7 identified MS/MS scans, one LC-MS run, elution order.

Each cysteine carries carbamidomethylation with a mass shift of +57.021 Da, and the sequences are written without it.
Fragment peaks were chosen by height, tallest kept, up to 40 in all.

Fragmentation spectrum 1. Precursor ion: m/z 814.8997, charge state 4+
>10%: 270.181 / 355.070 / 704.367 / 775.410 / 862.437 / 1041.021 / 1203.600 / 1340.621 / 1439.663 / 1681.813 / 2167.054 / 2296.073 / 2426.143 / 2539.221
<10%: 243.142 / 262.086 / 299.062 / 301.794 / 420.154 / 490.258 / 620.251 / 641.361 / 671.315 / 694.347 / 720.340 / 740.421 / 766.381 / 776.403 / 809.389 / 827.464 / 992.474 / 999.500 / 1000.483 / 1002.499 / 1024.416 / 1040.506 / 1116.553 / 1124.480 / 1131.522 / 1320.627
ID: VVASNM[Oxidation]TLEESPSTINKVPEDHSASGGWVAK [90%]
Error: -0.6 ppm
Explained intensity: 63%
Peak identities: 1340.621 y13 | 2167.054 y21 | 862.437 y9 | 1681.813 y16 | 775.410 y8 | 2296.073 y22 | 270.181 b3 | 1439.663 y14 | 704.367 y7 | 999.500 y10 | 1040.506 y20²⁺ | 262.086 internal-NM[Oxidation] | 720.340 y14²⁺ | 243.142 internal-NK | 420.154 internal-ASNM[Oxidation] | 1320.627 b25²⁺ | 641.361 internal-PSTINK

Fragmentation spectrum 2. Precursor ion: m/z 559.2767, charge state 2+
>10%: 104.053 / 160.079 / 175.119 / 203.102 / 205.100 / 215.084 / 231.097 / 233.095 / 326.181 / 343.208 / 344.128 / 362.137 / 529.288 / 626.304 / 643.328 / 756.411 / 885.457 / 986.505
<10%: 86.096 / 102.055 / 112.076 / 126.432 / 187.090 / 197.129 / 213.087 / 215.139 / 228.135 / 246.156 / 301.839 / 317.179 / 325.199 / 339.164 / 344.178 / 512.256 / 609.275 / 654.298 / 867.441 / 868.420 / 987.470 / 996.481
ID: MTELNWPAR [99%]
Error: +0.2 ppm
Explained intensity: 87%
Peak identities: 643.328 y5 | 756.411 y6 | 885.457 y7 | 343.208 y3 | 104.053 imm(M) | 529.288 y4 | 215.084 b2-H2O | 205.100 a2 | 986.505 y8 | 344.128 b3-H2O | 233.095 b2 | 175.119 y1 | 326.181 y3-NH3 | 362.137 b3 | 231.097 internal-TE | 626.304 y5-NH3 | 203.102 internal-TE-CO | 102.055 imm(E) | 867.441 y7-H2O | 213.087 internal-TE-H2O | 512.256 y4-NH3 | 86.096 imm(L/I) | 246.156 y2 | 344.178 internal-TEL | 228.135 internal-LN | 325.199 y3-H2O

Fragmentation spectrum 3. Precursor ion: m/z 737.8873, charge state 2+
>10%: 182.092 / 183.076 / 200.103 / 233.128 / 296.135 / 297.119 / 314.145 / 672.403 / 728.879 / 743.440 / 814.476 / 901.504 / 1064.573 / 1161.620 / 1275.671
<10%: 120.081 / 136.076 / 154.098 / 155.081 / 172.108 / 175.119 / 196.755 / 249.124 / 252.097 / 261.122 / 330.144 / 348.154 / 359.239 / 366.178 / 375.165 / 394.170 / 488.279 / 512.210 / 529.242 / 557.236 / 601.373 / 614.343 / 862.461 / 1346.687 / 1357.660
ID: QANPYSAAALELAR [99%]
Error: +1.7 ppm
Explained intensity: 88%
Peak identities: 1161.620 y11 | 901.504 y9 | 814.476 y8 | 743.440 y7 | 200.103 b2 | 1275.671 y12 | 672.403 y6 | 1064.573 y10 | 296.135 b3-H2O | 314.145 b3 | 297.119 b3-NH3 | 183.076 b2-NH3 | 728.879 p-H2O²⁺ | 233.128 internal-PY-CO | 182.092 b2-H2O | 172.108 a2 | 601.373 y5 | 359.239 y3 | 175.119 y1 | 394.170 b4-NH3 | 136.076 imm(Y) | 348.154 internal-PYS | 488.279 y4 | 261.122 internal-PY | 375.165 internal-NPY | 557.236 b5-NH3 | 330.144 internal-PYS-H2O

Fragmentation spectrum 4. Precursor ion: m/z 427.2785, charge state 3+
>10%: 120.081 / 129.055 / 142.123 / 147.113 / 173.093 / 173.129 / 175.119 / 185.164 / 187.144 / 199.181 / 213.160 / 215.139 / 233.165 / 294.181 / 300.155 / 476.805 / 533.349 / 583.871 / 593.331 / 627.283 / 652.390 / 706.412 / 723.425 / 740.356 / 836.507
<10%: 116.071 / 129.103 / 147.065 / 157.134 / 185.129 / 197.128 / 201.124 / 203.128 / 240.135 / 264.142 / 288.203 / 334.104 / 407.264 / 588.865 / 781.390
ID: ITLVLAGIRAPR [90%]
Error: +0.1 ppm
Explained intensity: 48%
Peak identities: 533.349 y10²⁺ | 583.871 y11²⁺ | 476.805 y9²⁺ | 187.144 a2 | 215.139 b2 | 723.425 y7-NH3 | 836.507 y8-NH3 | 175.119 y1 | 185.164 internal-LV-CO | 652.390 y6-NH3 | 213.160 internal-LV | 197.128 b2-H2O | 157.134 internal-LA-CO | 185.129 internal-LA

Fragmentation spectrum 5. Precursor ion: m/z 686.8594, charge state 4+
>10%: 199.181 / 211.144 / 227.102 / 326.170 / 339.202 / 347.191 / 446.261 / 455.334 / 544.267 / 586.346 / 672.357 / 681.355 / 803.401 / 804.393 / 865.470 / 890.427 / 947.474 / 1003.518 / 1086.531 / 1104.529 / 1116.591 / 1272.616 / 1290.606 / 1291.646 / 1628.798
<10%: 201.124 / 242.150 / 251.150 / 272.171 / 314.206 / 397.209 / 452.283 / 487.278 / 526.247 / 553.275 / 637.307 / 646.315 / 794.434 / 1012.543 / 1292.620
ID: LHVHVTDSQSWPLQIISMPEVAEK [99%]
Error: +3.0 ppm
Explained intensity: 81%
Peak identities: 672.357 y6 | 890.427 y8 | 339.202 internal-PLQ | 1003.518 y9 | 1104.529 b10 | 1290.606 b11 | 1086.531 b10-H2O | 1272.616 b11-H2O | 1628.798 b14 | 211.144 internal-PL | 803.401 y7 | 1116.591 y10 | 326.170 internal-PEV | 586.346 b5 | 227.102 internal-PE | 347.191 y3 | 544.267 b10-NH3²⁺ | 446.261 y4 | 637.307 b11-NH3²⁺ | 251.150 b2 | 452.283 internal-PLQI | 201.124 internal-VT | 526.247 internal-PEVAE | 397.209 internal-PEVA | 314.206 internal-IIS | 242.150 internal-LQ | 487.278 b4

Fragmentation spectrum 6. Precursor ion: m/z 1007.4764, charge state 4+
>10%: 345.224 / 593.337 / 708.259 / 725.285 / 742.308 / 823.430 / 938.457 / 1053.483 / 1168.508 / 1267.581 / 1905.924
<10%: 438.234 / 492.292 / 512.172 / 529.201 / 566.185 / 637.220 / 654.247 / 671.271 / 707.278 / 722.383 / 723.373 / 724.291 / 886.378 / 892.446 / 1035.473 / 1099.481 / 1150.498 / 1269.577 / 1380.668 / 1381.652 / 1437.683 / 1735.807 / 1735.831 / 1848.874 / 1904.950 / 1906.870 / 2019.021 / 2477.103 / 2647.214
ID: NNNGEAAAPPTAATTTSWIIHQDDLGLVDDDTETFGIR [90%]
Error: -2.8 ppm
Explained intensity: 79%
Peak identities: 1168.508 y10 | 1267.581 y11 | 1053.483 y9 | 725.285 b8-NH3 | 938.457 y8 | 823.430 y7 | 742.308 b8 | 593.337 y5 | 345.224 y3 | 722.383 y6 | 654.247 b7-NH3 | 1150.498 y10-H2O | 492.292 y4 | 1437.683 y13 | 2647.214 b26 | 438.234 internal-PPTAA | 671.271 b7 | 529.201 b5 | 1381.652 b15 | 724.291 b8-H2O | 1380.668 y12 | 1035.473 y9-H2O | 2477.103 b24 | 512.172 b5-NH3

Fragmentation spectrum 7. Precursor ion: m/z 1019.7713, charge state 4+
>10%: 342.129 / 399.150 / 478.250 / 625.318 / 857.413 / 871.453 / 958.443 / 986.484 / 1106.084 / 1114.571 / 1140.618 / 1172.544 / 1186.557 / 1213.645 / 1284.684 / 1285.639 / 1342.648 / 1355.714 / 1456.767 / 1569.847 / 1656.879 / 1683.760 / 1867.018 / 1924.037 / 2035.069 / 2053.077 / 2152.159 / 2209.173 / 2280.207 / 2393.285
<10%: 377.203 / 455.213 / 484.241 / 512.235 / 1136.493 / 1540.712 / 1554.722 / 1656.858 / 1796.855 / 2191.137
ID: IDVGYTAHPTMVGPDELAGVEGPLSITAAVKDFVFTTEK [99%]
Error: +1.5 ppm
Explained intensity: 90%
Peak identities: 1924.037 y18 | 2209.173 y21 | 2053.077 y19 | 2280.207 y22 | 1456.767 y13 | 1683.760 b16 | 1285.639 b12 | 1867.018 y17 | 1342.648 b13 | 1114.571 y9 | 2152.159 y20 | 1213.645 y10 | 1355.714 y12 | 2035.069 y19-H2O | 1186.557 b11 | 399.150 internal-GPDE | 625.318 y5 | 857.413 b8 | 1569.847 y14 | 342.129 internal-PDE | 1656.879 y15 | 1140.618 y22²⁺ | 986.484 y8 | 1284.684 y11 | 478.250 y4 | 871.453 y7 | 2393.285 y23 | 377.203 y3 | 1554.722 b15 | 455.213 internal-PDEL | 1796.855 b17 | 2191.137 y21-H2O

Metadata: The sample is from Sordaria macrospora. Conditions of this sample: strain: R19027 (wild type); genotype: wild type; genome: PRJNA391581; material: mycelium; time: 7 days; medium: BMM liquid medium; method: trypsin digestion, pH 8. Proteins were digested with trypsin.